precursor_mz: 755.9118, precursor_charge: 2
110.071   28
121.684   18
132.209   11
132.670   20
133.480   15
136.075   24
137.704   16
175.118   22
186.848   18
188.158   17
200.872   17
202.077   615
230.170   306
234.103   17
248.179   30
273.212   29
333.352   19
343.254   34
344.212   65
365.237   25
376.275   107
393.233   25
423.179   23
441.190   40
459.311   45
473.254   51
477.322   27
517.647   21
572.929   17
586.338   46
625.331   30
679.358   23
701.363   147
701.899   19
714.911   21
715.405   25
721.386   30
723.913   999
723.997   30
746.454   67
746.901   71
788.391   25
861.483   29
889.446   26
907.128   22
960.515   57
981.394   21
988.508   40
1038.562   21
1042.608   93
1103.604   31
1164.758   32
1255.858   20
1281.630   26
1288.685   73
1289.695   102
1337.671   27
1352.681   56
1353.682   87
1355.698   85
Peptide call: [TMT6plex]-NELDSTVM[Oxidation]K[TMT6plex]
Confidence in the match: probable, 90%
Other candidates: none in contention
Mods: a TMT 6/10/11-plex tag on the N-terminus, oxidation on M8 and a TMT 6/10/11-plex tag on K9; Molecular formula: C58[13C]8H113N13[15N]2O22S; Calculated mass: 1509.8114 Da; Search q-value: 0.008; Stretches of unproven order: none
Fragment annotation:
* 230.17 = cleaved tag
* 344.21 = b1
* 376.28 = y1
* 459.31 = y2-CH4SO
* 473.25 = b2
* 586.34 = b3
* 701.36 = b4
* 723.91 = prec-CH4SO^2
* 746.45 = y5-CH4SO
* 746.90 = prec-H2O^2
* 788.39 = b5
* 861.48 = y6-CH4SO
* 889.45 = b6
* 960.52 = a7
* 988.51 = b7
* 1038.56 = y7
* 1103.60 = y8-CH4SO

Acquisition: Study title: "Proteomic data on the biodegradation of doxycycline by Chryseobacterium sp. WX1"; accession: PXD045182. Origin (species): Chryseobacterium sp. P567. Recorded for this sample: strain: WX1; material: cells; time: 24 h; medium: doxycycline degradation medium. The proteins underwent trypsin digestion. Run on Orbitrap Exploris 480, fragmented with HCD.